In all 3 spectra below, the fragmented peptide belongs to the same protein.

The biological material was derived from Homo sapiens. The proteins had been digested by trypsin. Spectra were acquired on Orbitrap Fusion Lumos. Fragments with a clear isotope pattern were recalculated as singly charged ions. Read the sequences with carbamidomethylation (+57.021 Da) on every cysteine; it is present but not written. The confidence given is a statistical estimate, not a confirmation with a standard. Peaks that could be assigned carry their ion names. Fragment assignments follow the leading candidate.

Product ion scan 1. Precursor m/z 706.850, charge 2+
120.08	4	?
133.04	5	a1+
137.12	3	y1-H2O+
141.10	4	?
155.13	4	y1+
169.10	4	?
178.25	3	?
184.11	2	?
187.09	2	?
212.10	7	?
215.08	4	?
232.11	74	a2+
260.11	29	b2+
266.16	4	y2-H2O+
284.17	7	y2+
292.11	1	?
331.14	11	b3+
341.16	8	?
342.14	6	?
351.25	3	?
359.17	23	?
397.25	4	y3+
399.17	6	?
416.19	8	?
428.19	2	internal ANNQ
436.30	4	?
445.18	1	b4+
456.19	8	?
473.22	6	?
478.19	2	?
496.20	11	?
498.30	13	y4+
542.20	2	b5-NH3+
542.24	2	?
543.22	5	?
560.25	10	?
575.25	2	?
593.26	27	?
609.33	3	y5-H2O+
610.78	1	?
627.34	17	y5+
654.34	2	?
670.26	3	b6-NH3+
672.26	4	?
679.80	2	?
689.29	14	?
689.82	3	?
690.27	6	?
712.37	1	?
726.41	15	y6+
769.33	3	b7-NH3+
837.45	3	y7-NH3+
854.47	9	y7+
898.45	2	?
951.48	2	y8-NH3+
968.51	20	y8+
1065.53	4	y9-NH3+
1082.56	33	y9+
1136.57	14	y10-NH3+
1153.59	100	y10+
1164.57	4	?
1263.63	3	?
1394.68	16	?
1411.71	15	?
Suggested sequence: CVANNQVETLEK(+8), high

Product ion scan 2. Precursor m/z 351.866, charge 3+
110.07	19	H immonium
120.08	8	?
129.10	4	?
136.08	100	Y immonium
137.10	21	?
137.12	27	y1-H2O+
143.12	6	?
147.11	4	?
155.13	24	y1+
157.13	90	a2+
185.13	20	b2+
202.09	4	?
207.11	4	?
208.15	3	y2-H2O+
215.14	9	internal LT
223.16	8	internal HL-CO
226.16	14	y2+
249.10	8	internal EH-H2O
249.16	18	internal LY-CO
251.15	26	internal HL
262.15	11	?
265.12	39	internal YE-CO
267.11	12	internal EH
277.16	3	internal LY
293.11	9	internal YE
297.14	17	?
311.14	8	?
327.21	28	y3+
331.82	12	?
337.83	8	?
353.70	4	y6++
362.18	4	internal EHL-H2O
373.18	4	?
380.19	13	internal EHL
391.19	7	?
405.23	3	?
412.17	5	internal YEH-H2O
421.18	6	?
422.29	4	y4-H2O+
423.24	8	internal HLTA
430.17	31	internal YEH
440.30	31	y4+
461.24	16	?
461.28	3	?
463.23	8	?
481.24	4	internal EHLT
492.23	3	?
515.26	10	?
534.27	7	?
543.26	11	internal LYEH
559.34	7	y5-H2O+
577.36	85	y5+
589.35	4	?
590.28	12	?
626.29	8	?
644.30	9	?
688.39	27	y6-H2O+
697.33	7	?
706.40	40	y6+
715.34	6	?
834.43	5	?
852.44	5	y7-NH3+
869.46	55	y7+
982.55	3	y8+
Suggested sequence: ALYEHLTAK(+8), high

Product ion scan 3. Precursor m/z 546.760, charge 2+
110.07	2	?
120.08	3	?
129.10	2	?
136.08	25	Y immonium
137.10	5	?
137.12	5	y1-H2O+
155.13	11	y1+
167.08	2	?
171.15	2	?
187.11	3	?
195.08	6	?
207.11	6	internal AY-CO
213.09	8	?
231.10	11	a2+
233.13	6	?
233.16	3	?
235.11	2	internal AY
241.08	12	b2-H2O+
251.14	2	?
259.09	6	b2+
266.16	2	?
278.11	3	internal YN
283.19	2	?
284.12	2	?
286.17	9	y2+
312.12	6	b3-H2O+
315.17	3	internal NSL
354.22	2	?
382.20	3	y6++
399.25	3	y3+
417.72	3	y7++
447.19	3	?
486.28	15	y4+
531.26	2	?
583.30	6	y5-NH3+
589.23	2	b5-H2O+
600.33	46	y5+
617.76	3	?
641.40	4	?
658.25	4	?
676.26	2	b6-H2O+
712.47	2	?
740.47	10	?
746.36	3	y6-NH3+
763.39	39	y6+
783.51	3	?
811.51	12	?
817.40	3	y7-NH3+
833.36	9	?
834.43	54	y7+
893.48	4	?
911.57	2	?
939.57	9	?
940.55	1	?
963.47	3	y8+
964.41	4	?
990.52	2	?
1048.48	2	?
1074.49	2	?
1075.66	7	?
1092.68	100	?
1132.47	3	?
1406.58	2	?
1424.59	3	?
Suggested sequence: EEAYNSLMK(+8), high

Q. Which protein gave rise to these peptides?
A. Leucine-rich PPR motif-containing protein, mitochondrial (LRPPRC, P42704).

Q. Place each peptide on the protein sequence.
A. CVANNQVETLEK (930-941), EEAYNSLMK (1318-1326), ALYEHLTAK (1339-1347).

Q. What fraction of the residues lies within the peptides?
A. Covered residues: 30/1394 (2%).